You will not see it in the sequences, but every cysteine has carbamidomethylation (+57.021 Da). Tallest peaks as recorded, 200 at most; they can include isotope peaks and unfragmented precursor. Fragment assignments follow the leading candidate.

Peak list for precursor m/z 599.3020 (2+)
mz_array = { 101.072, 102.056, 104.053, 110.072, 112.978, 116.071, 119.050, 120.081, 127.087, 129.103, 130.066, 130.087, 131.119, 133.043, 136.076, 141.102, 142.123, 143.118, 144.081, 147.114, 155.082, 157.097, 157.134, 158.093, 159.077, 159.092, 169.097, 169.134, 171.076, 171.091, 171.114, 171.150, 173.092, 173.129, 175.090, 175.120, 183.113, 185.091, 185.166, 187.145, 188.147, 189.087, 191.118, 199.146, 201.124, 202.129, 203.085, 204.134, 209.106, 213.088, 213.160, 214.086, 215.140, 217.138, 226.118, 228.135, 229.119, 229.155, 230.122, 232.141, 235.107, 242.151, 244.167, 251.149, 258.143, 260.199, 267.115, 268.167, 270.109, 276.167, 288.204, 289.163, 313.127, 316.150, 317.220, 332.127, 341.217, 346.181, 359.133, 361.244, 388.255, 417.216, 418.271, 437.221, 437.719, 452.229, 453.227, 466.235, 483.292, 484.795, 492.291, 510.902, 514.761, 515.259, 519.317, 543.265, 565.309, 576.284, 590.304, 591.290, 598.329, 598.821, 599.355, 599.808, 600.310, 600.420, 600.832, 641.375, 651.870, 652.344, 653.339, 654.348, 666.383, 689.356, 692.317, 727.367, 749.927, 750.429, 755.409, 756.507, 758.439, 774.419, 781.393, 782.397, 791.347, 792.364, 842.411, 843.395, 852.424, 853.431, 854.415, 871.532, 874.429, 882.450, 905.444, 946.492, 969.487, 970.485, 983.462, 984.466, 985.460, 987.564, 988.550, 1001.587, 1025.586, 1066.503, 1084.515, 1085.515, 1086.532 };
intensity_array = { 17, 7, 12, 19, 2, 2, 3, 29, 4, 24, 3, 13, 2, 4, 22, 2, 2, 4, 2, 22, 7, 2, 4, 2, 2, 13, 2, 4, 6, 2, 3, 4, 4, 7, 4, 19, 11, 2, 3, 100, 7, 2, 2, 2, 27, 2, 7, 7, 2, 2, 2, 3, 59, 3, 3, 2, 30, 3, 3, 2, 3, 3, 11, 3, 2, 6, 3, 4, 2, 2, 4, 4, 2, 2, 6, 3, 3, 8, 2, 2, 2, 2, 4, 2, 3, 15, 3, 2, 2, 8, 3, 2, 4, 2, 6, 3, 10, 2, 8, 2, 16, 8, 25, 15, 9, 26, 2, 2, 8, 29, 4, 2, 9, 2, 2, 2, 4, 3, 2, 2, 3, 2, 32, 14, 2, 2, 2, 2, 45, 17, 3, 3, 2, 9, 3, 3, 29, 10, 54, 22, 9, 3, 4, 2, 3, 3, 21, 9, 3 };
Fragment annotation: 175.120 y1, 232.141 y2, 289.163 y3, 452.229 y4, 565.309 y5, 652.344 y6, 781.393 y7, 852.424 y8, 983.462 y9, 215.140 b2, 346.181 b3, 417.216 b4, 158.093 y1-NH3, 187.145 a2, 173.129 int(SI-CO), 175.090 int(MA-CO), 183.113 int(SI-H2O), 201.124 int(SI), 203.085 int(MA), 332.127 int(MAQ[+0.9840]), 104.053 Imm-M, 136.076 Imm-Y, 188.147 a2 M+1, 202.129 int(SI) M+1, 782.397 y7 M+1, 853.431 y8 M+1, 984.466 y9 M+1
Proposed sequence: TLMAQ[+0.9840]SIYGGR
Certainty: 99%
Mods: deamidation on Q5
Molecular formula: C51H84N14O17S
Calculated mass: 1196.5860 Da
Share of listed intensity explained: 44%
Backbone bonds with an ion: 9 of 10
Taxon: Homo sapiens
Residues the ladder does not order: T1-L2

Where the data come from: Source species: Homo sapiens. Sample details: material: cells; extract: HLA class I bound peptides (immunoprecipitation); fraction: SCX fraction 2. Fragmentation | HCD.